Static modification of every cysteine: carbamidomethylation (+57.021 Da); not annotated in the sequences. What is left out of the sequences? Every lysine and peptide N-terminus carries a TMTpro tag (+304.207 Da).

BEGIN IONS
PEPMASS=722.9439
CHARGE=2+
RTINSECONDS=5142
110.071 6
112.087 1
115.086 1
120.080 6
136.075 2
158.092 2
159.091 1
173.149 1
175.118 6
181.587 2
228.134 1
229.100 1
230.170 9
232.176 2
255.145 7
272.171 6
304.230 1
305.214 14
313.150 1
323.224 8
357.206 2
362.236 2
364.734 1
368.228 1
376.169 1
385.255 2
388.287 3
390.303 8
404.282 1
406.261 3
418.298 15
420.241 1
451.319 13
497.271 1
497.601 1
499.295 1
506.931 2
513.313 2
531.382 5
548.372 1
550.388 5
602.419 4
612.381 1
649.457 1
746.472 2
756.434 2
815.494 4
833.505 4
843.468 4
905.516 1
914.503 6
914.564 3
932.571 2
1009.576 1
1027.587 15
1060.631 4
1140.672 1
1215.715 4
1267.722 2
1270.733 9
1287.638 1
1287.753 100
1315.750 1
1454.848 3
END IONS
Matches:
  ILASGSVQLPR 99%
Elemental formula: C58[13C]7H114N16[15N]2O18
Calculated monoisotopic mass: 1443.8734 Da
Share of listed intensity explained: 36%
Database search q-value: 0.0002
Source protein: Protein sidekick-2 (Sdk2, Q6V4S5)
Species: Mus musculus
Marked peaks:
- y1, 175.118
- y2, 272.171
- y3, 385.255
- y4, 513.313
- y5, 612.381
- y7, 756.434
- y8, 843.468
- y9, 914.503
- y10, 1027.587
- b1, 418.298
- b2, 531.382
- b3, 602.419
- b5, 746.472
- b6, 833.505
- b7, 932.571
- b8, 1060.631
- y1-NH3, 158.092
- y2-NH3, 255.145
- y3-NH3, 368.228
- y10-H2O, 1009.576
- b6-H2O, 815.494
- b7-H2O, 914.564
- a1, 390.303
- immonium R-NH3, 112.087
- tag ion, 305.214

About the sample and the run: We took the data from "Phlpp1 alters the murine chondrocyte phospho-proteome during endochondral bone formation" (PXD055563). The origin of the sample is Mus musculus. Recorded for this sample: material: chondrocytes; extract: total protein (unenriched); fraction: 03. Digest: trypsin. These spectra were measured on Orbitrap Fusion Lumos.